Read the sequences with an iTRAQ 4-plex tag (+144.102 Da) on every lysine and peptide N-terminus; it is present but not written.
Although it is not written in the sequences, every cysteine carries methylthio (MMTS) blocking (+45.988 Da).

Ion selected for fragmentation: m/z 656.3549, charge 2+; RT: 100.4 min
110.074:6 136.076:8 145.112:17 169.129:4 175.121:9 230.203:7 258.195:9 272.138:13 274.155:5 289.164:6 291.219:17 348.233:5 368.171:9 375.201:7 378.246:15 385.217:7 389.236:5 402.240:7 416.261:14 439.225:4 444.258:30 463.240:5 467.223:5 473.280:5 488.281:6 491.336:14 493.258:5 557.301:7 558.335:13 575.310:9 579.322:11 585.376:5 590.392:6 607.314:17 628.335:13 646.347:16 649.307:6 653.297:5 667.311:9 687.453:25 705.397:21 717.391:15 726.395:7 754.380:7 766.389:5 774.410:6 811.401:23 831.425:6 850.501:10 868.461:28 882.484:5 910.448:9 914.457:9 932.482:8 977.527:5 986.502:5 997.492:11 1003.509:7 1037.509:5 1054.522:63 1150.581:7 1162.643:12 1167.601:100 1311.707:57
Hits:
  LGEYFGVINR, probability 99%
Mods: only the fixed ones
Calculated monoisotopic mass: 1310.7105 Da
Mass error: -11.6 ppm
Intensity explained: 46%
Bond coverage: 9 of 9
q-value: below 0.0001
Species: Acidithiobacillus ferrooxidans
Neutral mass: 1310.695 Da
Fragment ions:
- 175.121: y1
- 289.164: y2
- 402.240: y3
- 558.335: y5
- 705.397: y6
- 868.461: y7
- 997.492: y8
- 1054.522: y9
- 258.195: b1
- 444.258: b3
- 607.314: b4
- 754.380: b5
- 811.401: b6
- 272.138: y2-NH3
- 385.217: y3-NH3
- 1037.509: y9-NH3
- 230.203: a1
- 416.261: a3
- 579.322: a4
- 1311.707: p
- 467.223: int(YFGV)
- 136.076: imm Y

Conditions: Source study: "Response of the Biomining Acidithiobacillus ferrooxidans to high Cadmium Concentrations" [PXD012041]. The sample was obtained from Acidithiobacillus ferrooxidans ATCC 53993. Conditions of this sample: strain: ATCC 53993; material: cells; itraq mix: control (114), adapted to 100 mM CdSO4 (115), 60 min shock in 75 mM CdSO4 (116). Enzymatic digestion was performed using trypsin. Acquisition was done on TripleTOF 5600.